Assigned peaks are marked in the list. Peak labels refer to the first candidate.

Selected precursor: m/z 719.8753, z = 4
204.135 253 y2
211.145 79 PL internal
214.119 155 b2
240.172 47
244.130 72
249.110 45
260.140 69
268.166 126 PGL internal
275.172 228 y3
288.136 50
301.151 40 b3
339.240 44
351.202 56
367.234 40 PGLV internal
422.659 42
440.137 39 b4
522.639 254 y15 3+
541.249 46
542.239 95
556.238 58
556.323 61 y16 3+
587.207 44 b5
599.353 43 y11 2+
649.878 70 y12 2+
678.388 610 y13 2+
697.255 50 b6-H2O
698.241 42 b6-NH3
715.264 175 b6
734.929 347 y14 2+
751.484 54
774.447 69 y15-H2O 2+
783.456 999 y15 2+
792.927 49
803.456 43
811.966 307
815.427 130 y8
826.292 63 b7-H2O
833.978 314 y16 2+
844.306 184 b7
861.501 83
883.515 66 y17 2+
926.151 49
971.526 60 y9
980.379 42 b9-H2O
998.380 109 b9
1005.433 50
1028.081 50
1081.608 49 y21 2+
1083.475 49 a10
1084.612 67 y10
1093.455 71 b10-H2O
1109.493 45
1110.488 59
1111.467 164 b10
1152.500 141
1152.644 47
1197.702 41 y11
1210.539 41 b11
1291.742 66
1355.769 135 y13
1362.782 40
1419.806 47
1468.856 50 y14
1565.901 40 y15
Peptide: VNSDFQEPGLVTPLGTLLRPLNSEAGK, carrying an aluminium ion in place of three protons (+23.958 Da) at an undetermined site 90%
Protein: Photosystem II reaction center protein H (psbH, P22666); Organism: Chlamydomonas reinhardtii; Measured neutral mass: 2875.472 Da

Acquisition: Species: Chlamydomonas reinhardtii. Proteolysis: trypsin. Spectra were acquired on Orbitrap Exploris 480.